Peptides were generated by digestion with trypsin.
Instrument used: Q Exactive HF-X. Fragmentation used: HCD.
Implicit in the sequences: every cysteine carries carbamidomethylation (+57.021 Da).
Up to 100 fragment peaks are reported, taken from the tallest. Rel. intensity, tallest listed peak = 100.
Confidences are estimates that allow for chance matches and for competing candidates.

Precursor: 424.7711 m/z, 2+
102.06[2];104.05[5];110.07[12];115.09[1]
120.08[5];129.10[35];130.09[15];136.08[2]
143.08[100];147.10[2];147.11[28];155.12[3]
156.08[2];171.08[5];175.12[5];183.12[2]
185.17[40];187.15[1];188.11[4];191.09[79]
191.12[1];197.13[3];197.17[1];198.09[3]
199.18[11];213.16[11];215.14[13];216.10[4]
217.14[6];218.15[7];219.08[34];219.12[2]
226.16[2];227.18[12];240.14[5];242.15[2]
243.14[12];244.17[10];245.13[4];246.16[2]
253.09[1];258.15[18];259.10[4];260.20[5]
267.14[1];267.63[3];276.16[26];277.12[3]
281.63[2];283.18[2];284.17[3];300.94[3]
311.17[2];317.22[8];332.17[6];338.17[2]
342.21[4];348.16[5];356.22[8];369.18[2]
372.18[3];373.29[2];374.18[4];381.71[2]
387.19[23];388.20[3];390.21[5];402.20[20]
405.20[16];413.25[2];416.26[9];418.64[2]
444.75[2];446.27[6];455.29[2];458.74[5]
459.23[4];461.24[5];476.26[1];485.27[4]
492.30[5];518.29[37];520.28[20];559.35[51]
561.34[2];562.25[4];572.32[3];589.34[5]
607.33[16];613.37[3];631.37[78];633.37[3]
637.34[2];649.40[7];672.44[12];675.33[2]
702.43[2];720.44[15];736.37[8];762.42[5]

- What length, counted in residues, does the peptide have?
  Residues: 7.

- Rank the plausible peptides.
  KAFELIK (99%)

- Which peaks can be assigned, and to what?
  m/z 102.06: immonium E
m/z 120.08: immonium F
m/z 129.10: y1-H2O
m/z 130.09: y1-NH3
m/z 147.11: y1
m/z 183.12: b2-NH3
m/z 260.20: y2
m/z 373.29: y3
m/z 416.26: parent-NH3^2
m/z 459.23: b4-NH3
m/z 476.26: b4
m/z 572.32: b5-NH3
m/z 589.34: b5
m/z 649.40: y5
m/z 702.43: b6
m/z 720.44: y6
Likely also present: SMLLEEK (2+), giving b2 219.08, y2 276.16, b3 332.17, y3 405.20, y4 518.29, y5 631.37, y6 762.42